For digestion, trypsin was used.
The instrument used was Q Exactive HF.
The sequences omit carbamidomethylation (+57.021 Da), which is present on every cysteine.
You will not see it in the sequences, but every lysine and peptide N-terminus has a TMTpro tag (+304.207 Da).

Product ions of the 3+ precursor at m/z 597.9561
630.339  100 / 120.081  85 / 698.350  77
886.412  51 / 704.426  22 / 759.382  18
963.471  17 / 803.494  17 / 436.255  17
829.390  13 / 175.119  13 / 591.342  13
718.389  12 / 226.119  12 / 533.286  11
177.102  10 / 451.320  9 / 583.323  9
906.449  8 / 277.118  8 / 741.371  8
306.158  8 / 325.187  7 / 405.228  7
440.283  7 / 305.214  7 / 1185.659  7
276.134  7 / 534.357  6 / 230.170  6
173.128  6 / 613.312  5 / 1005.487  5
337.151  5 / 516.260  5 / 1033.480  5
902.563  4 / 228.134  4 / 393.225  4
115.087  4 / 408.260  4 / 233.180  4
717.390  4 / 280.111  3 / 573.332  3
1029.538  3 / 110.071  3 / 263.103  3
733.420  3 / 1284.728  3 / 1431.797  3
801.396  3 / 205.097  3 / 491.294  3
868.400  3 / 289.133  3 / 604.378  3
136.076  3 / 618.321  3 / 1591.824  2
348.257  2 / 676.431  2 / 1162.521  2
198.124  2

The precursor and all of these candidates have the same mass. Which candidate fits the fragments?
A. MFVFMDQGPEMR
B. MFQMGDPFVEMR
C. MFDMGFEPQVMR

Answer C: MFDMGFEPQVMR.

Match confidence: 0.99
Peak labels: y5 630.34, immonium F 120.08, b3 698.35, b5 886.41, y6 759.38, y8 963.47, b1 436.26, b4 829.39, y1 175.12, int. PQ 226.12, y4 533.29, int. GF-CO 177.10, b2 583.32, y7 906.45, int. FE 277.12, y6-H2O 741.37, y2 306.16, int. PQV 325.19, y3 405.23, tag ion 305.21, y5-NH3 613.31, a6 1005.49, y4-NH3 516.26, b6 1033.48, int. QV 228.13, a1 408.26, int. FD 263.10, a4 801.40, int. GF 205.10, b5-H2O 868.40, y2-NH3 289.13, b7 1162.52, int. PQ-CO 198.12